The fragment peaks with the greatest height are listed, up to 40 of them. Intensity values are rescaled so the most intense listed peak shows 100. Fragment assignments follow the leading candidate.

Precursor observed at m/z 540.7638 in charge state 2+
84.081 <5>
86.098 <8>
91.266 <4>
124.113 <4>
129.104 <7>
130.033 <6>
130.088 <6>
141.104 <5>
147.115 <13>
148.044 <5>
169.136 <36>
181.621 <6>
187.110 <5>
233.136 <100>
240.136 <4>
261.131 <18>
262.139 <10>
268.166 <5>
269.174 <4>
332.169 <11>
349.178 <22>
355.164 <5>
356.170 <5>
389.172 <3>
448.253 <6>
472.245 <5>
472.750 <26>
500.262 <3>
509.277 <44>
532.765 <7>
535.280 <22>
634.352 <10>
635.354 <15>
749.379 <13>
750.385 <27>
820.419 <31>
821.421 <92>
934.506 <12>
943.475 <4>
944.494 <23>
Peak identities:
y(1) +K: 147.115
y(3) +SD: 349.178
y(5) +SV: 535.280
y(6) +V: 634.352
y(7) +D: 749.379
y(8) +A: 820.419
b(2) +M[Oxidation]I: 261.131
b(3) +A: 332.169
y(1)-18: 129.104
y(1)-17: 130.088
a(2): 233.136
internal VS: 187.110
internal SVSD: 389.172
imm K-17: 84.081
imm L/I: 86.098
Peptide: M[Oxidation]IADVSVSDK
Estimated probability: 99%
PTMs: oxidation on M1
Chemical formula: C44H77N11O18S
Bonds covered: 6 of 9
Residues the ladder does not order: M1-I2, S6-V7, S8-D9

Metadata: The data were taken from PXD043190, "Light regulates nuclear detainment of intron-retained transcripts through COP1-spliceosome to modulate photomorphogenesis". Material from Arabidopsis thaliana was analysed. The sample: genotype: DCS1 overexpression (YFP tag); treatment: immunoprecipitation bait DCS1 (YFP tag). Digested with trypsin. MS2 spectra: HCD, acquired on Orbitrap Fusion.